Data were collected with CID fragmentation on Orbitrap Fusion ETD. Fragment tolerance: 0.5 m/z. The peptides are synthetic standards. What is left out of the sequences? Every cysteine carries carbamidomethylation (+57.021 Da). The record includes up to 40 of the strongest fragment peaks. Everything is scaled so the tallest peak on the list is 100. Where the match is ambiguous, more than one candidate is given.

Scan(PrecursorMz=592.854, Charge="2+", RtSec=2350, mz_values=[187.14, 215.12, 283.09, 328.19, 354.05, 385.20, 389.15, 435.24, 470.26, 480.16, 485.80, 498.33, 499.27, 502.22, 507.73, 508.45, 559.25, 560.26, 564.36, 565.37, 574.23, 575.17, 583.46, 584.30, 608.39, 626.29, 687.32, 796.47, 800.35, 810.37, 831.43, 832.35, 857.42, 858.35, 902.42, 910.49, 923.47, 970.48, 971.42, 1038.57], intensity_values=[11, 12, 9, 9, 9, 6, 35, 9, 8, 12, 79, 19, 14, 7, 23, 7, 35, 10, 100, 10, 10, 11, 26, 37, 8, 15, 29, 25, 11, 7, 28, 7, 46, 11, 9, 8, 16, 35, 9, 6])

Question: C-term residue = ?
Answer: Lysine, symbol K.

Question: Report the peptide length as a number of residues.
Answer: Peptide length = 11 residues.

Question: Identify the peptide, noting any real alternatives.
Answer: TLLGLQGLNQK
Chance of being right: 0.99

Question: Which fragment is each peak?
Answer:
187.14 → a2
215.12 → b2
328.19 → b3
385.20 → b4
389.15 → y3
470.26 → a5
480.16 → b5-18
485.80 → y9^2
498.33 → b5
502.22 → y4
559.25 → y5
560.26 → y5 isotope
608.39 → b6-18
626.29 → b6
687.32 → y6
796.47 → b8
800.35 → y7
857.42 → y8
858.35 → y8 isotope
910.49 → b9
970.48 → y9
971.42 → y9 isotope
1038.57 → b10